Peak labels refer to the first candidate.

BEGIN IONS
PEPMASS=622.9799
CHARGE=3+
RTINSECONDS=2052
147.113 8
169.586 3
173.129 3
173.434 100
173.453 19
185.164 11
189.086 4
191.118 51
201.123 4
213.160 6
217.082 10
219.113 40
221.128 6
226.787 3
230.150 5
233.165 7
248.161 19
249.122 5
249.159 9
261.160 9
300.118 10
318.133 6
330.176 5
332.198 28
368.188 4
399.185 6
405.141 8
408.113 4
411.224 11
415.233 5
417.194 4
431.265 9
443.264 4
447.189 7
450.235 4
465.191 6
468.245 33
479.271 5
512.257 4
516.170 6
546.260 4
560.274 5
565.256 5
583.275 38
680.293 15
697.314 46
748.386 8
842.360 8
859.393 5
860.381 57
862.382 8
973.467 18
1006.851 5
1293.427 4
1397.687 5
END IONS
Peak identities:
147.113,y1
191.118,a2
219.113,b2
230.150,y2-H2O
248.161,y2
332.198,b3
411.224,y3
431.265,b4
450.235,y4-H2O
468.245,y4
560.274,y9(2+)
565.256,y5-NH3
748.386,b7
842.360,y7-NH3
859.393,y7
Rank 1: AFIVTDTFLYNNGYTK [99%]
Share of listed intensity explained: 33% | Source protein: Aldehyde-alcohol dehydrogenase (adhE1, Q184F6) | Location: 486-501 | Taxon: Clostridioides difficile | Observed mass: 1865.918 Da

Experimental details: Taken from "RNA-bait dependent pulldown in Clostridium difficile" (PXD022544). The analysed material came from Clostridioides difficile 630. Conditions of this sample: strain: 630; material: cell lysate; extract: RNA-bait pull-down eluate (streptavidin beads). Proteolytic enzyme: trypsin. Fragmentation by HCD; spectra measured on Orbitrap Fusion.